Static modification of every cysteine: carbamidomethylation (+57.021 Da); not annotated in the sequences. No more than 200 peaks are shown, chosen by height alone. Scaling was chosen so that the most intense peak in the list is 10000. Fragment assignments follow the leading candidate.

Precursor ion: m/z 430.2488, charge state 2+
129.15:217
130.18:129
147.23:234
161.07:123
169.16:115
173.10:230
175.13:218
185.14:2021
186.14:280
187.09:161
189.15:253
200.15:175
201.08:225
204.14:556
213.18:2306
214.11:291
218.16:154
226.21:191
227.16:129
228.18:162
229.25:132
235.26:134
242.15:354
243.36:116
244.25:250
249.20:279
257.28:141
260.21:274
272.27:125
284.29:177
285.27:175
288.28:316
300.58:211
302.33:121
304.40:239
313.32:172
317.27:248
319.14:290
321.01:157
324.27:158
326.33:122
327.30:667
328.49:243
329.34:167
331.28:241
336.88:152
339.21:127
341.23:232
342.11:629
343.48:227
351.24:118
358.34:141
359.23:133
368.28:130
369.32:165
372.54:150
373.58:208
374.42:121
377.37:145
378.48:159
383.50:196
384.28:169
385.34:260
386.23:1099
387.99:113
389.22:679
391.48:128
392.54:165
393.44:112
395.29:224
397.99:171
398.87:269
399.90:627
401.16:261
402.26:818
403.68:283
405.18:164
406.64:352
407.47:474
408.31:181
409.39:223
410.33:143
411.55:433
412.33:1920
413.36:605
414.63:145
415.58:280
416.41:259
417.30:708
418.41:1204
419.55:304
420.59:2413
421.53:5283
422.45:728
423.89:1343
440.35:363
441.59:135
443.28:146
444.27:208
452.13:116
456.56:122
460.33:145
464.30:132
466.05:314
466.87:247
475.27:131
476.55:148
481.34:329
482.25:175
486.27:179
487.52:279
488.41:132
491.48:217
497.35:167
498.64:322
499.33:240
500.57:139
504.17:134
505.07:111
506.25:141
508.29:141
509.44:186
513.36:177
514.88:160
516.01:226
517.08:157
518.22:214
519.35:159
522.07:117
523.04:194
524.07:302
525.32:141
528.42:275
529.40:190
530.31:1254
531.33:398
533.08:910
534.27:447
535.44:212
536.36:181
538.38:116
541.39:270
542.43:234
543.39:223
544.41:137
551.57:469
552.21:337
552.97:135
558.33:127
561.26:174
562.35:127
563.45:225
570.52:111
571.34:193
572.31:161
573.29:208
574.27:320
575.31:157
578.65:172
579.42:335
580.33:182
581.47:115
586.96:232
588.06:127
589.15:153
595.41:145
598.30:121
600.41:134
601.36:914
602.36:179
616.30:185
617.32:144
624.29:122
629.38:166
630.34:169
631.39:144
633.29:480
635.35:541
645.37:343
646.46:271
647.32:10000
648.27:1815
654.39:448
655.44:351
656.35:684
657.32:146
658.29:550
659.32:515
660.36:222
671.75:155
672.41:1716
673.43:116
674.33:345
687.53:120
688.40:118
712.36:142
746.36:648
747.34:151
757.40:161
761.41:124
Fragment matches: 204.14 is y2, 319.14 is y3, 647.32 is y6, 746.36 is y7, 213.18 is b2, 327.30 is b3, 440.35 is b4, 541.39 is b5, 656.35 is b6, 402.26 is y4-H2O, 185.14 is a2, 412.33 is a4, 421.53 is prec-H2O(2+), 648.27 is y6 isotope, 657.32 is b6 isotope, 747.34 is y7 isotope
Candidate peptides:
* IVNLTDGK, firm, 99%
Modifications: none | Chemical formula: C37H66N10O13 | Mass error: +2.3 ppm | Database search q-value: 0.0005 | Taxon: Magallana gigas | Neutral mass: 858.483 Da | Residues whose order the peaks leave open: G7-K8

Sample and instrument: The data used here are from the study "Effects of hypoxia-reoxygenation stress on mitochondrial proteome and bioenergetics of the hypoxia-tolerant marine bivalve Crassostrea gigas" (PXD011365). The sample material stems from Magallana gigas. The sample: material: gill mitochondria; extract: phosphoprotein-enriched mitochondrial proteins. Enzyme: trypsin. Low-resolution MS/MS; allow 0.5 m/z on fragment masses.